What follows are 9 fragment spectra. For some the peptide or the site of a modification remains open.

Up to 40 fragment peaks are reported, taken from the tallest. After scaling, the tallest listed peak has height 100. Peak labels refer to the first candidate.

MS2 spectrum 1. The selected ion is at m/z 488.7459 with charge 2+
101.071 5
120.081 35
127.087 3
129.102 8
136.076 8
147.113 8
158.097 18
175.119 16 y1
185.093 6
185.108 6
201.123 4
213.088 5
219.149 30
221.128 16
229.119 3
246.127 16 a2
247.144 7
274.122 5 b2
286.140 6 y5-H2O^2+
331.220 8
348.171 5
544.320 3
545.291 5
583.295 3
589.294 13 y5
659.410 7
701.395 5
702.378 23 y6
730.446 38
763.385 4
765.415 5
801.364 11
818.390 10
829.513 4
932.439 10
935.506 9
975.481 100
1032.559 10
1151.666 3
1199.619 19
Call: C[Carbamidomethyl]LLGEEVR picked at isotope +1
Estimated confidence: low
Precursor neutral mass: 975.477 Da (M+1 peak)

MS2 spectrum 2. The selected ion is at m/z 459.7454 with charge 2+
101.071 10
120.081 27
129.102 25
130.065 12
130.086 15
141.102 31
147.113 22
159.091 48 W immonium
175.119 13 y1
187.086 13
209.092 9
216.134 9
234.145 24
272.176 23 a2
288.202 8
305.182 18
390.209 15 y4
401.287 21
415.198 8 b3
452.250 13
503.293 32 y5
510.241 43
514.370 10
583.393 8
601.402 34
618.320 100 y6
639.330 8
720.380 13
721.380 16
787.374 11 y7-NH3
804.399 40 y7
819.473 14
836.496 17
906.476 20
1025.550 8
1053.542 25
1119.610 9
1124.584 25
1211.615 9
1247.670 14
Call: IWDLASGR picked at isotope +1
Estimated confidence: very high
Chemical formula: C41H64N12O12
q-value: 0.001
Precursor neutral mass: 917.476 Da (M+1 peak)

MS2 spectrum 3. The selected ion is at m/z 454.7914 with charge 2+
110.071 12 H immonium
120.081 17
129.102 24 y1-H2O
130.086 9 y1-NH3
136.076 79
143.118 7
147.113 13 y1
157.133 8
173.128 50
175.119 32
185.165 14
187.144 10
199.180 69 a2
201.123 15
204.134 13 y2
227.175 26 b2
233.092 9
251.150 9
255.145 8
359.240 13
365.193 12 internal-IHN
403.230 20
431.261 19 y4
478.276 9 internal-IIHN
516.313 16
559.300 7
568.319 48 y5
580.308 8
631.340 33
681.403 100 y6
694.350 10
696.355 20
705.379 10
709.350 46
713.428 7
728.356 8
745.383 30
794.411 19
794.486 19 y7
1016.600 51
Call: LIIHNLGK picked at isotope +1
Estimated confidence: very high
Chemical formula: C42H74N12O10
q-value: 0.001
Precursor neutral mass: 907.568 Da (M+1 peak)

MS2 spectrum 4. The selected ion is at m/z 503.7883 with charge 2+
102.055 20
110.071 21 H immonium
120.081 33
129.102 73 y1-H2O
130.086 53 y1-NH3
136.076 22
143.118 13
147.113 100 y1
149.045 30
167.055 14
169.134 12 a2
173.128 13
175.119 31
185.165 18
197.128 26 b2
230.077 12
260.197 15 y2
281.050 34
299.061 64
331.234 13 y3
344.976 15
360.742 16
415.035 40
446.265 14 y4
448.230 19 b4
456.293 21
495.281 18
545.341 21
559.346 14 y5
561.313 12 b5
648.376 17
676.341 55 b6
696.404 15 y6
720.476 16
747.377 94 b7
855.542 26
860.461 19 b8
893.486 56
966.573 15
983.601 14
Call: [Delta:H(2)C(2)]-LGNHLDAIK
Estimated confidence: low
Precursor neutral mass: 1005.562 Da

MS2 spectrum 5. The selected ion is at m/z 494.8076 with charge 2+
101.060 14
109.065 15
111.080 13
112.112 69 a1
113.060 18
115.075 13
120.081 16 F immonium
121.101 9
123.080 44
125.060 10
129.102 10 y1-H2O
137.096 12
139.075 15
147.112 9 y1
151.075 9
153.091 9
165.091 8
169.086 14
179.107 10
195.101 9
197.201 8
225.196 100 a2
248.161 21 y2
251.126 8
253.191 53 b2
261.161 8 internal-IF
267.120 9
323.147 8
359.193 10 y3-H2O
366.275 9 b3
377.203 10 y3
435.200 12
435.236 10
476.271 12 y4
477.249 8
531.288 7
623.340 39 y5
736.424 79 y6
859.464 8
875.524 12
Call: [Delta:H(2)C(2)]-ILIFVETK
Estimated confidence: low
Precursor neutral mass: 987.601 Da

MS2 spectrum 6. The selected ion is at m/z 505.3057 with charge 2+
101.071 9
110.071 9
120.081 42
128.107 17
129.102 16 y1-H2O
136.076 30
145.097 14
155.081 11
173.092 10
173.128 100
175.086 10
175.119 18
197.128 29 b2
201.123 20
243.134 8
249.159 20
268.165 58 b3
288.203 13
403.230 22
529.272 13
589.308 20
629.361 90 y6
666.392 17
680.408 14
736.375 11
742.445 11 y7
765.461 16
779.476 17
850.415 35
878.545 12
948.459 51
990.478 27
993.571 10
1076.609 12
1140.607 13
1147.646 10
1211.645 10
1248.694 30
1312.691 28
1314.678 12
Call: [Delta:H(2)C(2)]-LGALPGLTNK
Estimated confidence: low
Precursor neutral mass: 1008.597 Da

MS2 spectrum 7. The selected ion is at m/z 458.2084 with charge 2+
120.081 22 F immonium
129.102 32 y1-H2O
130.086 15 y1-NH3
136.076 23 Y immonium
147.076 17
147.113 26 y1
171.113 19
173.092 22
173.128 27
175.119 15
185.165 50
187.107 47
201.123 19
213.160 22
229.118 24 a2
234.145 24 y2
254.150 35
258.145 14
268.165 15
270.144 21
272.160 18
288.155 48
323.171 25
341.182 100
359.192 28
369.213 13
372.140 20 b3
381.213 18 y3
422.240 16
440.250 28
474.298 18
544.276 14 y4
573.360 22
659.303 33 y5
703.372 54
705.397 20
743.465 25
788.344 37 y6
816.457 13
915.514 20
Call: [Delta:H(2)C(2)]-TEDYFSK
Estimated confidence: high
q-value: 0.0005
Precursor neutral mass: 914.402 Da

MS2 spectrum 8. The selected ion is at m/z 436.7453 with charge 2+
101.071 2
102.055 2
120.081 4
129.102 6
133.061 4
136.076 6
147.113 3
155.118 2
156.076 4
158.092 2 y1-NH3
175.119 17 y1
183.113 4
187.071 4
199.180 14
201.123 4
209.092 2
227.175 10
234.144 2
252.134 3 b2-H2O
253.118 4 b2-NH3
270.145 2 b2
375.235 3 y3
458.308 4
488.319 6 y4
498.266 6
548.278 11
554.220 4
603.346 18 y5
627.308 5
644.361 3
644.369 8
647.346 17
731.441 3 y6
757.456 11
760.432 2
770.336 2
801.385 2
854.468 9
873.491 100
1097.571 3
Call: [Delta:H(2)C(2)]-DKDLSLR
Estimated confidence: moderate
Precursor neutral mass: 871.476 Da

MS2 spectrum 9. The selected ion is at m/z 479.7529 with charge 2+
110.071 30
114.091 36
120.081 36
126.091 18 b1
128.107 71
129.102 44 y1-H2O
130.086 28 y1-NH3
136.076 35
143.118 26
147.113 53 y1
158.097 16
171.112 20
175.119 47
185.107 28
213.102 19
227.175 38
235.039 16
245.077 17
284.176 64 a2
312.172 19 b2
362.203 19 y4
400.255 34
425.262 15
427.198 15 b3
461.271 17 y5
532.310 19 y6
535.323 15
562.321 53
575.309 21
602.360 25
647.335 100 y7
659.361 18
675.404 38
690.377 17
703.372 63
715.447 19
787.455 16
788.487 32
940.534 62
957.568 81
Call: [Delta:H(2)C(2)]-VWDAVSGAK
Estimated confidence: high
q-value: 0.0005
Precursor neutral mass: 957.491 Da

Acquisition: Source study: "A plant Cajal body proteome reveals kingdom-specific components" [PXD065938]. The sample originates from Nicotiana benthamiana. The study isolates plant Cajal bodies from Nicotiana benthamiana leaves by fluorescence-activated nuclei and particle sorting of coilin-GFP-labelled particles and profiles them by label-free proteomics against nuclear input and negative-control samples. TurboID proximity labelling with Cajal body proteins as baits, against free TurboID, complements the isolated proteome. The deposited runs are search-engine peak list partitions, each pooling spectra from all samples of one experiment. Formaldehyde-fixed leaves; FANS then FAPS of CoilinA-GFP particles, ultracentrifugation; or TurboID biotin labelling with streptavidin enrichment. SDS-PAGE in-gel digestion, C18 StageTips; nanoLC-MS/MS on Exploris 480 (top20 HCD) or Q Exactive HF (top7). Enzyme used for proteolysis: trypsin. Multiply charged fragments may be listed at their singly charged m/z, since the data were charge-deconvoluted.